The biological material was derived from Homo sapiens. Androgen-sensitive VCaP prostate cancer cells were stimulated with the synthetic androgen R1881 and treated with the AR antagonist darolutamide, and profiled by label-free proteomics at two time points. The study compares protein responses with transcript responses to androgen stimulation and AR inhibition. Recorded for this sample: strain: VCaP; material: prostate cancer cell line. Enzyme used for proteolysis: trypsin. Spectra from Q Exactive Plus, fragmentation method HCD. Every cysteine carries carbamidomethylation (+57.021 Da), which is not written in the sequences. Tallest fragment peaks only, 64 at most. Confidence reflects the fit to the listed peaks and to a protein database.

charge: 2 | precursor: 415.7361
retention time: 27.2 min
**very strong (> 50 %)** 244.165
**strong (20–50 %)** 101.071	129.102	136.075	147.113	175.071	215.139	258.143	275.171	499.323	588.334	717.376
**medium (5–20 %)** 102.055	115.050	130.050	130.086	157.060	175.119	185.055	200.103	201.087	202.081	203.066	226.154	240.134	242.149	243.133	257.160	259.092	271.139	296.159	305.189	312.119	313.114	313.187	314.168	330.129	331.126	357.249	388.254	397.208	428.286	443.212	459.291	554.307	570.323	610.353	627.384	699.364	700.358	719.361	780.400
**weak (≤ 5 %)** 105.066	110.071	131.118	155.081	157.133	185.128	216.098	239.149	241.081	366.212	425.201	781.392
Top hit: IEEALQK
Est. probability: 50%
Close rivals: LEEALQK (50%)
The sequence fits with Ile and with Leu.
Peak assignments (top candidate): [(215.14, "a2"), (717.38, "y6"), (588.33, "y5"), (101.07, "imm Q"), (129.10, "y1-H2O"), (147.11, "y1"), (258.14, "y2-NH3"), (275.17, "y2"), (459.29, "y4"), (243.13, "b2"), (257.16, "y2-H2O"), (330.13, "internal EEA"), (388.25, "y3"), (699.36, "y6-H2O"), (130.09, "y1-NH3"), (102.06, "imm E"), (312.12, "internal EEA-H2O"), (570.32, "y5-H2O"), (443.21, "b4"), (314.17, "internal EAL"), (296.16, "internal EAL-H2O"), (313.19, "internal ALQ"), (425.20, "b4-H2O")]